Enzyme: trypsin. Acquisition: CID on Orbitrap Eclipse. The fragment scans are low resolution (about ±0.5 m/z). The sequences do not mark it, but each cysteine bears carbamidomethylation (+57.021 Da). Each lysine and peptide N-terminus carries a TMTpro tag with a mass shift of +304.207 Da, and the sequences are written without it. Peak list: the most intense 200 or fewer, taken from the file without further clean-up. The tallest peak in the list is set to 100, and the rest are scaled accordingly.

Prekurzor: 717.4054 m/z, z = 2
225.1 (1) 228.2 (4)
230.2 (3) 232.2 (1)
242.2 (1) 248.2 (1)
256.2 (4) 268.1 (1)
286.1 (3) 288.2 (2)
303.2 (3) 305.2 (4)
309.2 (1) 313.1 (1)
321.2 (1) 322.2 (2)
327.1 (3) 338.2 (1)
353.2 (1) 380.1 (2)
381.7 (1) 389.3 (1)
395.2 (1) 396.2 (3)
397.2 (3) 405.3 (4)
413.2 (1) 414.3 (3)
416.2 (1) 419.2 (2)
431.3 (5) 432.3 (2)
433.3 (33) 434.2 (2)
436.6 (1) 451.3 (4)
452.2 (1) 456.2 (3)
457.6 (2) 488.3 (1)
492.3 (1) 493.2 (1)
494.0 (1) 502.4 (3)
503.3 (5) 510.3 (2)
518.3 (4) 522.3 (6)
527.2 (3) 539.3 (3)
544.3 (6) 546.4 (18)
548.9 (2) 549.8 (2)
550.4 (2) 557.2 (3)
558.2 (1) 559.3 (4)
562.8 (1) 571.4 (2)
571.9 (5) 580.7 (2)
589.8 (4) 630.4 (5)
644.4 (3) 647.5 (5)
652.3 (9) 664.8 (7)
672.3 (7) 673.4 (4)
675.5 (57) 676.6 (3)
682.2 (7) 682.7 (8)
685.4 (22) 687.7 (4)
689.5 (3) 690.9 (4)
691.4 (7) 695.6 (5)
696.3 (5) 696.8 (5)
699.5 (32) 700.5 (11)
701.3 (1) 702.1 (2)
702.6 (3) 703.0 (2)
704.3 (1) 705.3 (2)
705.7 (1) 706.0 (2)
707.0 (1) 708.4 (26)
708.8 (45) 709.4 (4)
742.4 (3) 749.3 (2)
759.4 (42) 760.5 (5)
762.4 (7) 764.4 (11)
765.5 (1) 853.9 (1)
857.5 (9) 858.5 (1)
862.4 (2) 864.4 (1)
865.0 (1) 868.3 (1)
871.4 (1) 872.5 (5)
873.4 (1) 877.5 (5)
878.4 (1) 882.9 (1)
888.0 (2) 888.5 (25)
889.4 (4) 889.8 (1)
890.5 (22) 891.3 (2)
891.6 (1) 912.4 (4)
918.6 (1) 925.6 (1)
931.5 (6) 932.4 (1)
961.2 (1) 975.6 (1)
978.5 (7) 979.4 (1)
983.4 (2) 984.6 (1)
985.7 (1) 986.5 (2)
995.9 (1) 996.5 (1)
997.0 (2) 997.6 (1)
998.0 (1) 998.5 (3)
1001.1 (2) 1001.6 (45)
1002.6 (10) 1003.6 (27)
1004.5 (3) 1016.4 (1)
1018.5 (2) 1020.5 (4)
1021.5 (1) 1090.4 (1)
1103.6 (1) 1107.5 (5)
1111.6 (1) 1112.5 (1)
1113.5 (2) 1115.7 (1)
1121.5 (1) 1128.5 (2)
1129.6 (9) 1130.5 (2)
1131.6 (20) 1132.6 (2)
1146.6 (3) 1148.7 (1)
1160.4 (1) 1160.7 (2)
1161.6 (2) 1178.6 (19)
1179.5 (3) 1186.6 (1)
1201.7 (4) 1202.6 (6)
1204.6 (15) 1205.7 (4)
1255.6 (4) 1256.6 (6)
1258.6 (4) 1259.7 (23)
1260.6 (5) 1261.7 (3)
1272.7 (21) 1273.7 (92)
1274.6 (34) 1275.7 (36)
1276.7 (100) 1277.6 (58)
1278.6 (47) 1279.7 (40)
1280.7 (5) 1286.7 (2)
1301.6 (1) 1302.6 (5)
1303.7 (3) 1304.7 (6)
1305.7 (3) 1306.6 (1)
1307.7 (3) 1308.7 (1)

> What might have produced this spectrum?
QIESQLQQR
Estimated confidence: 0.99
Next best: n/a

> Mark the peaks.
303.2 (y2); 405.3 (a1); 414.3 (y3-NH3); 431.3 (y3); 432.3 (y3 M+1); 433.3 (b1); 434.2 (b1 M+1); 518.3 (a2); 544.3 (y4); 546.4 (b2); 647.5 (a3); 672.3 (y5); 675.5 (b3); 676.6 (b3 M+1); 708.8 (prec-H2O 2+); 742.4 (y6-NH3); 759.4 (y6); 760.5 (y6 M+1); 762.4 (b4); 872.5 (b5-H2O); 888.5 (y7); 889.4 (y7 M+1); 890.5 (b5); 891.3 (b5 M+1); 1001.6 (y8); 1002.6 (y8 M+1); 1003.6 (b6); 1004.5 (b6 M+1); 1131.6 (b7); 1132.6 (b7 M+1); 1259.7 (b8); 1260.6 (b8 M+1)

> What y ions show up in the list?
y2, y3, y4, y5, y6, y7 and y8.

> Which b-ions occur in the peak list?
b1, b2, b3, b4, b5, b6, b7 and b8.